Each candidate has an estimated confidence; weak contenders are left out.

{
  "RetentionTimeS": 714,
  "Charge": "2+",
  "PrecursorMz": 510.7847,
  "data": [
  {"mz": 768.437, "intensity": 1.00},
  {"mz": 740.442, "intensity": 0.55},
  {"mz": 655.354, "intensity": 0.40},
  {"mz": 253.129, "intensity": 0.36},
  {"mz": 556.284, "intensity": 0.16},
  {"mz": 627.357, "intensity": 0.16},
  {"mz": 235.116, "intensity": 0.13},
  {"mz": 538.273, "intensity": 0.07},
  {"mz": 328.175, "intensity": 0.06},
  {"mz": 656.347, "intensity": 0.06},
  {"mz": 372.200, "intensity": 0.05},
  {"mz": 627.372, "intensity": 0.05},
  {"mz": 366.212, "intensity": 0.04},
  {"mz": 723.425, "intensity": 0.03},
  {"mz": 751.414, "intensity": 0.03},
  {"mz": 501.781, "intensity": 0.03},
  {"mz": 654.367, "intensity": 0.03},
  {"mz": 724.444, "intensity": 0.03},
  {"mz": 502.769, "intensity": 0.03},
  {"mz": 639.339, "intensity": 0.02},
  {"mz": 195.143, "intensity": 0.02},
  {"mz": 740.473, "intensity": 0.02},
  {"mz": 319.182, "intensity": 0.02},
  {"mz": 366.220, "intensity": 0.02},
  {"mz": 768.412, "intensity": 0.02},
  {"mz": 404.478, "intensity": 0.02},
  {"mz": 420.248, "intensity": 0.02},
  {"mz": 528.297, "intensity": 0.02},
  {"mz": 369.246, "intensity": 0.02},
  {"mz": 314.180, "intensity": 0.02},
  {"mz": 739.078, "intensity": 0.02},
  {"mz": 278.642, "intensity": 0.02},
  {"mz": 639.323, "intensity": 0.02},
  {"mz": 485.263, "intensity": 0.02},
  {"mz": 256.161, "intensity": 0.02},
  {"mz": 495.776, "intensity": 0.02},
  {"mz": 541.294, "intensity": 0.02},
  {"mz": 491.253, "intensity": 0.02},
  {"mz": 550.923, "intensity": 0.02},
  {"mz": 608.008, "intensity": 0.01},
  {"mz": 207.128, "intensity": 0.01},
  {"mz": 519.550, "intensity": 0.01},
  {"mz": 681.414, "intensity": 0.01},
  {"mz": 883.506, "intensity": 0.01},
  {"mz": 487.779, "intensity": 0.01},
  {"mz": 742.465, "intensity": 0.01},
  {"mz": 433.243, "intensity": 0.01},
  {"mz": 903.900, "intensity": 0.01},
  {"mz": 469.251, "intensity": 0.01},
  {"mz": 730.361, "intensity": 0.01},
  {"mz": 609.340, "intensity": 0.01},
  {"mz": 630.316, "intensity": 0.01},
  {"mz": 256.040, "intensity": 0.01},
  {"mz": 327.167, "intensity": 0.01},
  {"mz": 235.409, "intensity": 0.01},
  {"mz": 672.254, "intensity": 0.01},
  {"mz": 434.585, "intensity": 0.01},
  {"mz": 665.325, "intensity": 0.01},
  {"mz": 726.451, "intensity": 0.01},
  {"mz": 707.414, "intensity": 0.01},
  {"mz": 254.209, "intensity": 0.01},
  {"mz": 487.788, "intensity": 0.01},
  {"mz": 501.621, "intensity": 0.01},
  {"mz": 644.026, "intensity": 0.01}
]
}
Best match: RSGAPSVLPH
Estimated confidence: firm
Elemental formula: C44H73N15O13 | Calculated mass: 1019.5512 Da | Explained intensity: 74% | Bonds covered: 6 of 9 | Residues whose order the peaks leave open: R1-A4
Peak assignments: 768.437: b8, 740.442: a8, 655.354: b7, 253.129: y2, 556.284: b6, 627.357: a7, 538.273: b6-H2O, 328.175: b7²⁺, 372.200: b4, 366.212: y3, 751.414: b8-NH3, 501.781: precursor-H2O²⁺, 278.642: b6²⁺, 433.243: b9²⁺, 469.251: b5

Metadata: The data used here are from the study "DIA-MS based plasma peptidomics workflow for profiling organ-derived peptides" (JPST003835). Sample from Mus musculus. Sample conditions: material: cerebellum; extract: endogenous peptide extract. Protease digestion: not performed. Data were collected on timsTOF HT.